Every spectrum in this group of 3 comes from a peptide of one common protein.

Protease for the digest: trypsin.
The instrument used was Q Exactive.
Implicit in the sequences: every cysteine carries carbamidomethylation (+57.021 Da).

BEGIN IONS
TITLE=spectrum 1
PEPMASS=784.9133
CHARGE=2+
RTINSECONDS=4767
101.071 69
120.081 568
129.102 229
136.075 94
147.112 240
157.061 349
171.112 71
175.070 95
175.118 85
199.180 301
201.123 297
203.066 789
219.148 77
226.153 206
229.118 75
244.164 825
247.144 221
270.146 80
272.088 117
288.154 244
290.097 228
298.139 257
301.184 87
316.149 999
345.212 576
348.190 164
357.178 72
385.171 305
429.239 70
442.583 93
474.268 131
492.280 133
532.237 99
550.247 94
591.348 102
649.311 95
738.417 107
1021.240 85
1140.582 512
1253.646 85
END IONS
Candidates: {"SDLLSDSIFVFTPK": 0.99}
Annotated peaks: 147.112 is y1 | 244.164 is y2 | 345.212 is y3 | 492.280 is y4 | 591.348 is y5 | 738.417 is y6 | 1140.582 is y10 | 203.066 is b2 | 316.149 is b3 | 129.102 is y1-18 | 226.153 is y2-18 | 474.268 is y4-18 | 298.139 is b3-18 | 175.070 is a2 | 288.154 is a3 | 201.123 is int LS | 219.148 is int FV-28 | 229.118 is int DL | 247.144 is int FV | 272.088 is int SDS-18 | 290.097 is int SDS | 348.190 is int SIF | 120.081 is immonium F

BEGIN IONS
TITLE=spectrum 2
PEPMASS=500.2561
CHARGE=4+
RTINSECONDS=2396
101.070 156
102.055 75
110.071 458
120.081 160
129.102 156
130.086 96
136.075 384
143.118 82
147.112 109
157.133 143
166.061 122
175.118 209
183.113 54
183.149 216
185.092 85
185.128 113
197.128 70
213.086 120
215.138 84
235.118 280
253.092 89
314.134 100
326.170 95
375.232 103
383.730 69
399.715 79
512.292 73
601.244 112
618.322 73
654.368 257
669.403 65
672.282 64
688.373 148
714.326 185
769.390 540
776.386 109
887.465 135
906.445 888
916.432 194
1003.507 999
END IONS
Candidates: {"IPDTTADAPIPHDAAHSLR": 0.99}
Annotated peaks: 175.118 is y1 | 375.232 is y3 | 512.292 is y4 | 654.368 is y6 | 769.390 is y7 | 906.445 is y8 | 1003.507 is y9 | 326.170 is b3 | 714.326 is b7 | 183.149 is a2 | 185.092 is int PD-28 | 213.086 is int PD | 235.118 is int PH | 253.092 is int HD | 314.134 is int PDT | 601.244 is int PDTTAD | 110.071 is immonium H

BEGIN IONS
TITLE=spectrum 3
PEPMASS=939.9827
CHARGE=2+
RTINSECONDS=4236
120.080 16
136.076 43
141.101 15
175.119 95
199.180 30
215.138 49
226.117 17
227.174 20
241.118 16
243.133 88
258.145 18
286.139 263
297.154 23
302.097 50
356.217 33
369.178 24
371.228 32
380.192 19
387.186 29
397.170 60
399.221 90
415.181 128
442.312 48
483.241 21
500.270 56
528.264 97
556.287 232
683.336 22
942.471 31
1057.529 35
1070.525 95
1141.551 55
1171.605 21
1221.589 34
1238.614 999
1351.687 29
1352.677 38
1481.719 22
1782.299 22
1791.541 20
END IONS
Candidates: {"GDIIELPAGATAVDFAYR": 0.99}
Annotated peaks: 175.119 is y1 | 556.287 is y4 | 942.471 is y8 | 1070.525 is y10 | 1141.551 is y11 | 1238.614 is y12 | 1351.687 is y13 | 286.139 is b3 | 399.221 is b4 | 528.264 is b5 | 1221.589 is y12-17 | 258.145 is a3 | 371.228 is a4 | 500.270 is a5 | 199.180 is int II-28 | 215.138 is int IE-28 | 226.117 is int PAG | 227.174 is int II | 243.133 is int IE | 297.154 is int PAGA | 356.217 is int IIE | 387.186 is int TAVD | 120.080 is immonium F | 136.076 is immonium Y

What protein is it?
RelA/SpoT family protein (HMPREF9195_01910, A0AA87NL38, Treponema medium).

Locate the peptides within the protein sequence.
IPDTTADAPIPHDAAHSLR (45-63), SDLLSDSIFVFTPK (392-405), GDIIELPAGATAVDFAYR (406-423).

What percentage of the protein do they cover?
Sequence coverage is 8% (51 of 626 residues).